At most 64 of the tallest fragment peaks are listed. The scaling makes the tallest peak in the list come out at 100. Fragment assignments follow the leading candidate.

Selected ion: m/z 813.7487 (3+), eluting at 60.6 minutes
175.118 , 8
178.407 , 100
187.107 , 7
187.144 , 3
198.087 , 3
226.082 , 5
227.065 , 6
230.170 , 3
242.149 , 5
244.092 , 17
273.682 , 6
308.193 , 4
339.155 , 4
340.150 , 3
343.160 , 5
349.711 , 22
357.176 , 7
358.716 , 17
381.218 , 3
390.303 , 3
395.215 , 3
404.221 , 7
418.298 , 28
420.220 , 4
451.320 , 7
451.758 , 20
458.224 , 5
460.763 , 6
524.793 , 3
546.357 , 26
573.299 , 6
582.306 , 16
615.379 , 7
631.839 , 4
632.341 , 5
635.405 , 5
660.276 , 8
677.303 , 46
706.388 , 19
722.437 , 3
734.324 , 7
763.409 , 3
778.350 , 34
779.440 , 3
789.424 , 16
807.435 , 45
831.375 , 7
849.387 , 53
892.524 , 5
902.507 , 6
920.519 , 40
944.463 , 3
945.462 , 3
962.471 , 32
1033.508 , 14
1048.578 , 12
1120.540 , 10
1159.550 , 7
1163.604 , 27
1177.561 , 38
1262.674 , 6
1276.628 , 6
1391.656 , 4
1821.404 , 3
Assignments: y1 = 175.118; y4 = 420.220; y6 = 677.303; y6^2+ = 339.155; y7 = 778.350; y8 = 849.387; y9 = 962.471; y10 = 1033.508; y11 = 1120.540; y12 = 1177.561; y13 = 1276.628; y14 = 1391.656; b1 = 418.298; b2 = 546.357; b3 = 706.388; b4 = 807.435; b5 = 920.519; b6 = 1048.578; b7 = 1163.604; b8 = 1262.674; y6-17 = 660.276; y8-18 = 831.375; y9-18 = 944.463; y12-18 = 1159.550; b4-18 = 789.424; b5-18 = 902.507; a1 = 390.303; a4 = 779.440; a5 = 892.524; int LQ = 242.149; int QD = 244.092; int QDV = 343.160; int LQD = 357.176; int TLQD = 458.224; y9-18 iso1 = 945.462
Candidates, best first:
#1 [TMTpro]-IQC[Carbamidomethyl]TLQDVGSALATPC[Carbamidomethyl]SSAR (prob. 0.99)
Formula: C94[13C]7H172N28[15N]2O35S2; Precursor mass error: +1.0 ppm; Cleavages seen: 16 of 19; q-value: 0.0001; From protein: Corrinoid adenosyltransferase MMAB (MMAB, Q96EY8); Position in protein: 117-136; Taxon: Homo sapiens; Neutral mass: 2438.224 Da; Stretches of unproven order: P15-C16, S17-A19

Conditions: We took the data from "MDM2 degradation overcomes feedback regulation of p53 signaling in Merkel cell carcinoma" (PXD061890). The material is from Homo sapiens. For digestion, trypsin was used. Run on Orbitrap Fusion Lumos, fragmented with HCD.